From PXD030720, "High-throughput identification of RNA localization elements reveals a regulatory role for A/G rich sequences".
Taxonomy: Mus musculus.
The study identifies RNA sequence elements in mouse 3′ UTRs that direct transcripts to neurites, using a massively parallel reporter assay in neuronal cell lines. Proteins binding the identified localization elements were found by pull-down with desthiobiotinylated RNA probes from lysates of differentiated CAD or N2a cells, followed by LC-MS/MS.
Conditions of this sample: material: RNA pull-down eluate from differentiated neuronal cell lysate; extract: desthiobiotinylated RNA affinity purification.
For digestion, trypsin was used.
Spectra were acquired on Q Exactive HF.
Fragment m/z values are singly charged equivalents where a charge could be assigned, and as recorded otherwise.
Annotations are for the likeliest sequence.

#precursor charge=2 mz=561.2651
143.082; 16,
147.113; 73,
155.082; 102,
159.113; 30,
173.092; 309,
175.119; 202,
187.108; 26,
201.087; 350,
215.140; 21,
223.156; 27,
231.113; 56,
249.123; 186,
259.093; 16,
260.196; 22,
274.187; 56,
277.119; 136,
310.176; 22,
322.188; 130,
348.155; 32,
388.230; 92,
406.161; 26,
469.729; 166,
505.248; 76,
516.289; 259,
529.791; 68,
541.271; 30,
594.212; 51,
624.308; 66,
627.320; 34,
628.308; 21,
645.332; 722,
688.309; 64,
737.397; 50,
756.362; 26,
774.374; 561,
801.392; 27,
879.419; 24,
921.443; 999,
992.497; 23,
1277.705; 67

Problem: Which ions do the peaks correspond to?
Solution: 921.443 y7; 645.332 y5; 774.374 y6; 201.087 b2; 173.092 a2; 516.289 y4; 175.119 y1; 249.123 internal EF-CO; 277.119 internal EF; 388.230 y3; 274.187 y2; 627.320 y5-H2O; 348.155 b3; 756.362 y6-H2O; 406.161 internal EFE; 628.308 y5-NH3; 259.093 internal EE

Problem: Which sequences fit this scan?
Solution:
1) AEFEEQNVR: confident, 99%

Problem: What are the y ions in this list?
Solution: y1, y2, y3, y4, y5, y6 and y7.